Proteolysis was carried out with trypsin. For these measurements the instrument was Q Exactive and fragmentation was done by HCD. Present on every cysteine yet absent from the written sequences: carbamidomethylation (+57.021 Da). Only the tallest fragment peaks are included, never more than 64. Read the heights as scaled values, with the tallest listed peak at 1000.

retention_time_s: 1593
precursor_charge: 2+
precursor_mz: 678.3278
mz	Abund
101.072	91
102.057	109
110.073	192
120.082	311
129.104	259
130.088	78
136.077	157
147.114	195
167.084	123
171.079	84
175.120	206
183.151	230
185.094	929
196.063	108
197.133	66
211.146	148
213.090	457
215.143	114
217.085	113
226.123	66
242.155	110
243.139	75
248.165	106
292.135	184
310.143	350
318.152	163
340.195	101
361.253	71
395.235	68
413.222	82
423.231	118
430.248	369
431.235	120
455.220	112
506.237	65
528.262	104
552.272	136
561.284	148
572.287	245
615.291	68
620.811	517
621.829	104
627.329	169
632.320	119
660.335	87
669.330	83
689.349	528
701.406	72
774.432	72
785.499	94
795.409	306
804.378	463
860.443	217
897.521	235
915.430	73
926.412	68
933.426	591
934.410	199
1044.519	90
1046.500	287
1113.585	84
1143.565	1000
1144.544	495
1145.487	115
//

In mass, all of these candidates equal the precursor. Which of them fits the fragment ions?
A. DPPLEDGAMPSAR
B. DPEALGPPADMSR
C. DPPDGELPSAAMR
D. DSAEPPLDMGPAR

Candidate A.

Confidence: confident
Identified fragments: immonium E at 102.057, y1 at 175.120, int(PL-CO) at 183.151, a2 at 185.094, int(PL) at 211.146, b2 at 213.090, int(LE-CO) at 215.143, int(LE) at 243.139, b3-H2O at 292.135, b3 at 310.143, a4 at 395.235, y4-NH3 at 413.222, b4 at 423.231, y4 at 430.248, int(PLED) at 455.220, b5 at 552.272, y5 at 561.284, y11++ at 572.287, y6-NH3 at 615.291, y12++ at 620.811, y6 at 632.320, parent-H2O++ at 669.330, y7 at 689.349, y8 at 804.378, b9 at 926.412, y9 at 933.426, y10 at 1046.500, y11 at 1143.565